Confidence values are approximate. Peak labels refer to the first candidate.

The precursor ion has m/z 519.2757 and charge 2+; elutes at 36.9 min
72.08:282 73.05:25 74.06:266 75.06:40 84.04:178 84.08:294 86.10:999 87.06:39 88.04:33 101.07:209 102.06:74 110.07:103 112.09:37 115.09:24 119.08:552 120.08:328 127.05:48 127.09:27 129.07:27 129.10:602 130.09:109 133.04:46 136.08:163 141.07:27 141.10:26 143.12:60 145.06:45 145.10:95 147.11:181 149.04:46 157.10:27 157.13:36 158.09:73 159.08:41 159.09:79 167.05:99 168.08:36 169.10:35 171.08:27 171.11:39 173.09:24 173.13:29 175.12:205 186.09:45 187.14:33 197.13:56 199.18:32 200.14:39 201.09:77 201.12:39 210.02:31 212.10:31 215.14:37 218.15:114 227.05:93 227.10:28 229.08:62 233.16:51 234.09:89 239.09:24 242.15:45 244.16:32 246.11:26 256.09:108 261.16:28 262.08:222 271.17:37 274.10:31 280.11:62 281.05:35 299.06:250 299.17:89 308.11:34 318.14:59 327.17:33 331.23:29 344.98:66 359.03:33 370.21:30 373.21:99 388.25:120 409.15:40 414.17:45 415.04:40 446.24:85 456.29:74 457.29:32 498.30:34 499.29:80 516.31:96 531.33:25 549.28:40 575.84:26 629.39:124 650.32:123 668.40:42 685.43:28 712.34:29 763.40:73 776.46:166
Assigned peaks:
86.10 L/I immonium
129.10 y1-H2O
120.08 F immonium
84.08 K-NH3 immonium
74.06 a1
262.08 b2
101.07 Q immonium
147.11 y1
84.04 Q-NH3 immonium
776.46 y7
629.39 y6
388.25 y4
218.15 y2
130.09 y1-NH3
516.31 y5
234.09 a2
299.17 IQG internal
446.24 FIQG internal
499.29 y5-NH3
133.04 C(cam) immonium
242.15 GIA internal
409.15 b3
200.14 y2-H2O
201.12 y2-NH3
370.21 QGIA internal
331.23 y3
Plausible peptides:
1. TC[Carbamidomethyl]FIQGIAK (0.99)
Modifications: carbamidomethylation on C2 | Molecular formula: C46H76N12O13S | Calculated mass: 1036.5376 Da | Precursor error: -0.7 ppm | Intensity explained: 50% | Cleavages seen: 7 of 8 | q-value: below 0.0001 | Protein match: EF-hand domain-containing protein (PTTT1_LOCUS48956, A0A8J9T5Y5) | Location: 187-195 | Taxon: Phaeodactylum tricornutum

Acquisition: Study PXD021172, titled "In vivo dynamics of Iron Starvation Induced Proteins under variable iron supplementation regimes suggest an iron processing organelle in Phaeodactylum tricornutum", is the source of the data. Sample source (organism): Phaeodactylum tricornutum. Sample conditions: material: cells. The digestion used trypsin. Measured on Q Exactive Plus.